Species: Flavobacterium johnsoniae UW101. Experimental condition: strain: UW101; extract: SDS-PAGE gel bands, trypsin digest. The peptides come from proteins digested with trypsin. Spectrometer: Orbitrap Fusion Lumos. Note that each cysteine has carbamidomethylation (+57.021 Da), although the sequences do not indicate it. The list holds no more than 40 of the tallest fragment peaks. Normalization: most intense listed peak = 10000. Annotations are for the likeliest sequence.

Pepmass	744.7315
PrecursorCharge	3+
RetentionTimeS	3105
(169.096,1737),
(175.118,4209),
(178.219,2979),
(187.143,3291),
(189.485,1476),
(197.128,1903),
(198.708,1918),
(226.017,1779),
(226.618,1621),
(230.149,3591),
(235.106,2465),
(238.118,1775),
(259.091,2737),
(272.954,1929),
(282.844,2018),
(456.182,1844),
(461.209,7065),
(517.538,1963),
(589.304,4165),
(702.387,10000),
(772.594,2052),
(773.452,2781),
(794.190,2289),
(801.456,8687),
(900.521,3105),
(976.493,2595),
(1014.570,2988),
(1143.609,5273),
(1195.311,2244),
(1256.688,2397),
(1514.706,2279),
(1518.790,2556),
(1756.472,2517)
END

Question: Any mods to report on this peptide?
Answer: None to report.

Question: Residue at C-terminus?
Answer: Arginine (R)

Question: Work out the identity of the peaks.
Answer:
  175.118 y1 +R
  461.209 y4 +GND
  589.304 y5 +K
  702.387 y6 +L
  801.456 y7 +V
  900.521 y8 +V
  1014.570 y9 +N
  1143.609 y10 +E
  1256.688 y11 +I
  1518.790 y13 +DF
  230.149 b2 +TK
  976.493 b8
  259.091 int EE

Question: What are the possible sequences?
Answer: TKEELIDFIENVVLKGNDR - very high, 99%